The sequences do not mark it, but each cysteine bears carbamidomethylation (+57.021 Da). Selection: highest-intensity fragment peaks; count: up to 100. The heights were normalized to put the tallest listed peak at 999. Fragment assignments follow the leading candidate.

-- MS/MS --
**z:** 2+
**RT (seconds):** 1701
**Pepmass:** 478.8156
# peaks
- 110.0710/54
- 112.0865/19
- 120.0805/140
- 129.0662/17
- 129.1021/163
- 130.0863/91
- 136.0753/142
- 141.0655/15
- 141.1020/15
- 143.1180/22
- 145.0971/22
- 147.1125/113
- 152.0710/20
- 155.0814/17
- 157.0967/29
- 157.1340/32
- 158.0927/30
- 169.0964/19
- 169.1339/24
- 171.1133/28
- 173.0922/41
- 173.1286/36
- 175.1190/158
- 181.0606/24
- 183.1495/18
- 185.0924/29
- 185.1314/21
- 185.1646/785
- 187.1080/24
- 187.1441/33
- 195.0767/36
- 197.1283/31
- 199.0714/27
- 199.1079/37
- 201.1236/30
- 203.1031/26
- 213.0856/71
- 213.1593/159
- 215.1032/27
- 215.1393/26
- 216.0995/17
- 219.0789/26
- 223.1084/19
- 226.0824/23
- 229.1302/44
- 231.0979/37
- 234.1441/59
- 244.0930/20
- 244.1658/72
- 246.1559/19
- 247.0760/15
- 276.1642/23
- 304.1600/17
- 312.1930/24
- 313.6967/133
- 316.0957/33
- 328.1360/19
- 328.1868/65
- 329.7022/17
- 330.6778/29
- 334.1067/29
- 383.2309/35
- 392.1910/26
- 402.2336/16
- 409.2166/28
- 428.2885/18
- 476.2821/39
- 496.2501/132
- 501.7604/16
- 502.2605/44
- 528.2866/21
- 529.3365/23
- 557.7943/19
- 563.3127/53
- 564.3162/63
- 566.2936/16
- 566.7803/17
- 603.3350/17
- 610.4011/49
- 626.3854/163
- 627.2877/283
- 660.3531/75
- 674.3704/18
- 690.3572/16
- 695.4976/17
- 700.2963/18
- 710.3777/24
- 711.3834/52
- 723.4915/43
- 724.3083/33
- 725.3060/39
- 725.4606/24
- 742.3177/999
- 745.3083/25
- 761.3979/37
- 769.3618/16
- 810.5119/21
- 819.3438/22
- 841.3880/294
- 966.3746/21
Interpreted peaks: 112.0865 imm R-NH3, 129.1021 y1-H2O, 130.0863 y1-NH3, 147.1125 y1, 215.1393 y4-NH3^2, 234.1441 y2, 428.2885 y4-H2O, 610.4011 b5, 723.4915 b6, 810.5119 b7
Matches:
#1 QRLLVLSK (confidence 80%)

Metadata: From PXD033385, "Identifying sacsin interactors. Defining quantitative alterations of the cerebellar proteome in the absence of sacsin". Organisms in this study: Homo sapiens and Mus musculus. Recorded for this sample: strain: C57BL/6; material: cerebellum; genotype: wild type; extract: whole tissue lysate (8 M urea); method: Orbitrap Exploris 480. The digest was prepared with trypsin. Fragmentation: HCD.